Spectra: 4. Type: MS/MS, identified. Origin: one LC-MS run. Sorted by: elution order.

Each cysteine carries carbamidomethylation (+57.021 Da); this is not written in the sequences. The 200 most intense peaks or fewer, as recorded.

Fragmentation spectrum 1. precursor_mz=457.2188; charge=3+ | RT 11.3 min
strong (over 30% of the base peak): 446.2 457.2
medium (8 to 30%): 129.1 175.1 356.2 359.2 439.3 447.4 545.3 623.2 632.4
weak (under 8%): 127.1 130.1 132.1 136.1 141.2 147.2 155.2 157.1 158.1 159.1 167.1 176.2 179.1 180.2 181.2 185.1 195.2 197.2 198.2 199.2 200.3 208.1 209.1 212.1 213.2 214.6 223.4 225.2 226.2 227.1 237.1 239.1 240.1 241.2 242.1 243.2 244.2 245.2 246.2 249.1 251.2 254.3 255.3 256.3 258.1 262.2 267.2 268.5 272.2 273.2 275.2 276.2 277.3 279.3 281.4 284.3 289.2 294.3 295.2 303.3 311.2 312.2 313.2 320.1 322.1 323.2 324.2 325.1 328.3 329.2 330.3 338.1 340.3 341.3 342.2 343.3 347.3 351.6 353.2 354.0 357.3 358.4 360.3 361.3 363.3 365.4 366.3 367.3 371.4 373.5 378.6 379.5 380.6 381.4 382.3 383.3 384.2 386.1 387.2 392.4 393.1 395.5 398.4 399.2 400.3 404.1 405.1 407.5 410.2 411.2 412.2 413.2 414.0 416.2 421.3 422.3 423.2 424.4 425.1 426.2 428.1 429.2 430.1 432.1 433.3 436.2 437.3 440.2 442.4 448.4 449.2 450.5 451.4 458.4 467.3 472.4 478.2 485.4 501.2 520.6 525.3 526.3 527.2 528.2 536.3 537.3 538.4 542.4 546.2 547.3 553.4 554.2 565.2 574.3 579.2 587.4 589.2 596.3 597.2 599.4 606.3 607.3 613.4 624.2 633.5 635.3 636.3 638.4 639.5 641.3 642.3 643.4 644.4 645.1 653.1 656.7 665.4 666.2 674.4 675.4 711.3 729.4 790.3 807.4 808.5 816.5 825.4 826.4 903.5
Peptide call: NQSHSSPSVSPSR (near certain)
Elemental formula: C54H88N20O22 | From protein: E3 ubiquitin-protein ligase RBBP6 (RBBP6, Q7Z6E9) | Residues the ladder does not order: N1-H4
Annotation: 446.2 y4+, 359.2 y3+, 356.2 y7-H2O++, 175.1 y1+, 545.3 y5+, 447.4 y4+ isotope, 439.3 a4+, 632.4 y6+, 360.3 y3+ isotope, 641.3 b6+, 729.4 y7+, 633.5 y6+ isotope, 365.4 y7++, 825.4 b8+, 537.3 b5-NH3+, 903.5 y9+, 546.2 y5+ isotope, 262.2 y2+, 467.3 b4+, 826.4 b8+ isotope, 816.5 y8+, 554.2 b5+

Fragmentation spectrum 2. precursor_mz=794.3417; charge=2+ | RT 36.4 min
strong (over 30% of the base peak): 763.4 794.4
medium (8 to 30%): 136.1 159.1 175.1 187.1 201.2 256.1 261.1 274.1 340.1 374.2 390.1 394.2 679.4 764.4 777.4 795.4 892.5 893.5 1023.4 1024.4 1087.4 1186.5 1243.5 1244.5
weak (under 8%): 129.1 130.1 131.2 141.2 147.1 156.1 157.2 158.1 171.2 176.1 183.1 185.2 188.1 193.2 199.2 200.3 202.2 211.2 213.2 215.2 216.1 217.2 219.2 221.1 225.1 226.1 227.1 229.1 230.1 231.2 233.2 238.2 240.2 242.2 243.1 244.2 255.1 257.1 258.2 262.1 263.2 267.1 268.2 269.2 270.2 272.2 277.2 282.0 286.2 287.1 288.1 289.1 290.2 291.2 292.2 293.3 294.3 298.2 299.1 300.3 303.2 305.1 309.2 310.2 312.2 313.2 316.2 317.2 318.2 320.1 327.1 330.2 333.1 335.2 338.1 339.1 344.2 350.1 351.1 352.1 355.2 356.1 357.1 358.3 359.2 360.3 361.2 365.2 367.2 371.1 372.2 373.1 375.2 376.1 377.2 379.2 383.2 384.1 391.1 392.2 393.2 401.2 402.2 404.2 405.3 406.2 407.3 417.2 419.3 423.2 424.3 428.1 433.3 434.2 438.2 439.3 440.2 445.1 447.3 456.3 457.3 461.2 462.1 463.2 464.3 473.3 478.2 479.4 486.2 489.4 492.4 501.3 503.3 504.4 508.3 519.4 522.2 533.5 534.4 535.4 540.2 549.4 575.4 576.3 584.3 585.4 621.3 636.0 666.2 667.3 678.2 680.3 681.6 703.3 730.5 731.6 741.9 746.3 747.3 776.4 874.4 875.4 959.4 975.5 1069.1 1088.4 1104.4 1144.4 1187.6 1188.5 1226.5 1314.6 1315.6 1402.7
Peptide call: GESAGYMEPYEAQR (near certain)
Elemental formula: C67H98N18O25S | From protein: SH2 domain-containing adapter protein B (SHB, Q15464) | Residues the ladder does not order: G1-E2
Annotation: 763.4 y6+, 1023.4 y8+, 764.4 y6+ isotope, 187.1 b2+, 1243.5 y10+, 892.5 y7+, 175.1 y1+, 374.2 y3+, 1244.5 y10+ isotope, 136.1 imm Y, 256.1 b3-H2O+, 1024.4 y8+ isotope, 159.1 a2+, 1186.5 y9+, 274.1 b3+, 893.5 y7+ isotope, 1187.6 y9+ isotope, 356.1 y3-H2O+, 503.3 y4+, 327.1 b4-H2O+, 375.2 y3+ isotope, 746.3 y6-NH3+, 1314.6 y11+, 384.1 b5-H2O+, 303.2 y2+, 666.2 y5+, 486.2 y4-NH3+, 678.2 b7-H2O+, 1315.6 y11+ isotope, 158.1 y1-NH3+, 1226.5 y10-NH3+, 747.3 y6-NH3+ isotope

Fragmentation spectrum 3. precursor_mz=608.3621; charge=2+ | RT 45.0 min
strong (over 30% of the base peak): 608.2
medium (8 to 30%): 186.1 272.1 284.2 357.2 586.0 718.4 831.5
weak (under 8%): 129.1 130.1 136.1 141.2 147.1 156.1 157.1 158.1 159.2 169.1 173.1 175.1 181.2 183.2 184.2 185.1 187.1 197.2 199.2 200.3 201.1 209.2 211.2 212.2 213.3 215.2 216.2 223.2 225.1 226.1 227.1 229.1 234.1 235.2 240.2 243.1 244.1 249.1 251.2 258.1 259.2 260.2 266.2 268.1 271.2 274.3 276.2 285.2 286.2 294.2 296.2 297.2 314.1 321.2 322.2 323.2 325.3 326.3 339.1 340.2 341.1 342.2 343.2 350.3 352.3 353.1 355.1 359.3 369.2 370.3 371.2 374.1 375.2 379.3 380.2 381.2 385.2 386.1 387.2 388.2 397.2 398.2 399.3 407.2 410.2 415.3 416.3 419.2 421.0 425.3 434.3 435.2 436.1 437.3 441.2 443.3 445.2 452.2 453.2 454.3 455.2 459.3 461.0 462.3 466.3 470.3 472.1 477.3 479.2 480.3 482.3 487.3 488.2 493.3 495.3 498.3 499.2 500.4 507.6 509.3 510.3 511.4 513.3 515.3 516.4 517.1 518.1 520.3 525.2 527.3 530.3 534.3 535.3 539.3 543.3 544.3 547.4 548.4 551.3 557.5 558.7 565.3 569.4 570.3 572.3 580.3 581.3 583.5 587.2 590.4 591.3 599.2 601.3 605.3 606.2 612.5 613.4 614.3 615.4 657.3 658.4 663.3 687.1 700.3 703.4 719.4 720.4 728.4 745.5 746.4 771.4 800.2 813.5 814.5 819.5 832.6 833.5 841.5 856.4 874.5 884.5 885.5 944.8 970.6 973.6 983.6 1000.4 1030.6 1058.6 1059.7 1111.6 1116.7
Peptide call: VGDLILAHLHK (near certain)
Elemental formula: C56H94N16O14 | From protein: mRNA export factor GLE1 (GLE1, Q53GS7) | Residues the ladder does not order: none
Annotation: 272.1 b3+, 718.4 y6+, 831.5 y7+, 357.2 a4+, 284.2 y2+, 605.3 y5+, 599.2 precursor-H2O++, 397.2 y3+, 534.3 y4+, 385.2 b4+, 147.1 y1+, 157.1 b2+, 1116.7 y10+, 498.3 b5+, 1059.7 y9+, 480.3 b5-H2O+, 499.2 b5+ isotope, 819.5 b8+, 535.3 y4+ isotope, 719.4 y6+ isotope, 606.2 y5+ isotope, 386.1 b4+ isotope, 380.2 y3-NH3+, 379.3 y3-H2O+, 832.6 y7+ isotope

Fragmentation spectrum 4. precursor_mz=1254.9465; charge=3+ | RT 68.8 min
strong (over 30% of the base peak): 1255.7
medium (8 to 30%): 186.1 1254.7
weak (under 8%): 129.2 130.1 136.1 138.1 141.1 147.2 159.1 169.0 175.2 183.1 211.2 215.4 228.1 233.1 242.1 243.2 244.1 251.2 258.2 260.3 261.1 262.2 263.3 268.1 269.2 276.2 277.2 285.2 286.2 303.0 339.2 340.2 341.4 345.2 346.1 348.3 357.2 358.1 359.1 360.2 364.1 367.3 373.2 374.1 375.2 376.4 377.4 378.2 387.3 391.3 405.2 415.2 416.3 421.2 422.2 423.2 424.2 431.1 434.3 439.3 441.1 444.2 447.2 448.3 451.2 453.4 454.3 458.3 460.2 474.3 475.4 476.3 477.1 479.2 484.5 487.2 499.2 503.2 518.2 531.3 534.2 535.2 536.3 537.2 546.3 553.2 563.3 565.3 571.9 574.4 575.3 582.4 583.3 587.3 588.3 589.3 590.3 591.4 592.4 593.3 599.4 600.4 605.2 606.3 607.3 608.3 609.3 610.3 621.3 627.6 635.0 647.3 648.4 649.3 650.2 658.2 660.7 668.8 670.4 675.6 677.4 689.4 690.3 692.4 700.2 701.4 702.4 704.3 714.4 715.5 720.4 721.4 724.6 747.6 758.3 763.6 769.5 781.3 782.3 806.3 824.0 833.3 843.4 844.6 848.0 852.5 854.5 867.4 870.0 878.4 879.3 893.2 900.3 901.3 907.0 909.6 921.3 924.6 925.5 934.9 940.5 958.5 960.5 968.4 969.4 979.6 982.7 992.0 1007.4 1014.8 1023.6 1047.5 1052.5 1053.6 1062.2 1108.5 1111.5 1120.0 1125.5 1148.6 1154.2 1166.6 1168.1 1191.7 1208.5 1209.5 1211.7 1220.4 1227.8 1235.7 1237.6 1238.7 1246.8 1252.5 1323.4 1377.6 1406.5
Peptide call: ANVMSSQLHSLTHFSDISALTGGTVHLDEDQNPIK (near certain)
Elemental formula: C161H256N46O56S | From protein: Neuroguidin (NGDN, Q8NEJ9) | Residues the ladder does not order: A1-N2, Q7-H9, S10-D16, I17-V25, Q31-N32
Annotation: 186.1 b2+, 357.2 y3+, 285.2 b3+, 536.3 y9++, 1208.5 y10+, 416.3 b4+, 129.2 y1-H2O+, 968.4 b9+, 1209.5 y10+ isotope, 878.4 b16++, 590.3 b6+, 147.2 y1+, 958.5 y8+, 599.4 y5+, 843.4 y7+, 358.1 y3+ isotope, 260.3 y2+, 714.4 y6+, 503.2 b5+

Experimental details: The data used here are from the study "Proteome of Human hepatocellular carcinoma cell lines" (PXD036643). The origin of the sample is Homo sapiens. The proteins underwent trypsin digestion. Spectra were recorded on Q Exactive HF using HCD fragmentation. Fragments were measured at unit resolution, so match them within 0.5 m/z.